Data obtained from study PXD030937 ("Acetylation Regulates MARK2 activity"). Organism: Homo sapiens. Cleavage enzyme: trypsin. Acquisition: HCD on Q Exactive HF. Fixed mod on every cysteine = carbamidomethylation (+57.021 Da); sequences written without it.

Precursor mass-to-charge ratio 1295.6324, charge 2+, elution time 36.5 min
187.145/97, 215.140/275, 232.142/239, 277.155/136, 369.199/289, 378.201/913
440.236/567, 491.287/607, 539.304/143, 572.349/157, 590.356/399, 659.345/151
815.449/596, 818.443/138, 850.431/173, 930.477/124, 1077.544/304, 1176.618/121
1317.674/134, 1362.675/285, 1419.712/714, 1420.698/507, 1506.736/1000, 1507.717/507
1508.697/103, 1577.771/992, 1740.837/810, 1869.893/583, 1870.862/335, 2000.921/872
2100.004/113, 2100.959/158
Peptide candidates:
1) TLYLVMEYASGGEVFDYLVAHGR (confidence 99%)
Modified residues: none
Calculated monoisotopic mass: 2589.2574 Da
Precursor mass error: -2.7 ppm
Matched intensity: 84%
Cleavages seen: 18 of 22
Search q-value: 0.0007
Observed mass: 2589.250 Da
Stretches of unproven order: T1-L2, G12-E13, Y17-L18, G22-R23
Interpreted peaks:
mz,ion
187.145,a2
215.140,b2
232.142,y2
277.155,int LY
369.199,y3
378.201,b3
440.236,y4
491.287,b4
539.304,y5
572.349,b5-H2O
590.356,b5
815.449,y7
850.431,b7
930.477,y8
1077.544,y9
1176.618,y10
1362.675,y12
1419.712,y13
1506.736,y14
1577.771,y15
1740.837,y16
1869.893,y17
2000.921,y18
2100.004,y19